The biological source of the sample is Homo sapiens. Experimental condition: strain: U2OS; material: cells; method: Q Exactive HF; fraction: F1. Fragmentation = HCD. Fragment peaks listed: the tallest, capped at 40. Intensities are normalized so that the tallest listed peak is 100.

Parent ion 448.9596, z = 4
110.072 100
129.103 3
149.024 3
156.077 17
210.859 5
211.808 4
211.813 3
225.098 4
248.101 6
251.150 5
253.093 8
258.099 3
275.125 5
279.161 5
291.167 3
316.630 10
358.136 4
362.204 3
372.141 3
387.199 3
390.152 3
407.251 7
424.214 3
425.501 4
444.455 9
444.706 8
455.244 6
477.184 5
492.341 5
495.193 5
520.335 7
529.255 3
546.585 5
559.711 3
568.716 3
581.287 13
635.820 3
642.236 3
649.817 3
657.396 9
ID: RIHIHHDHDHHSDH (prob. 99%)
Modifications: none; Formula: C75H105N31O22; Calculated monoisotopic mass: 1791.8050 Da; Mass error: +2.4 ppm; Intensity explained: 82%; Precursor neutral mass: 1791.809 Da
Fragment assignments: 156.077: y1 | 358.136: y3 | 495.193: y4 | 248.101: y4(2+) | 316.630: y5(2+) | 568.716: y9(2+) | 407.251: b3 | 520.335: b4 | 657.396: b5 | 455.244: b7(2+) | 581.287: b9(2+) | 649.817: b10(2+) | 546.585: b13(3+) | 253.093: y2-H2O | 477.184: y4-H2O | 559.711: y9-H2O(2+) | 492.341: a4 | 444.455: precursor-H2O(4+) | 444.706: precursor-NH3(4+) | 225.098: int(HS) | 251.150: int(IH) | 275.125: int(HH) | 390.152: int(HHD) | 110.072: imm. H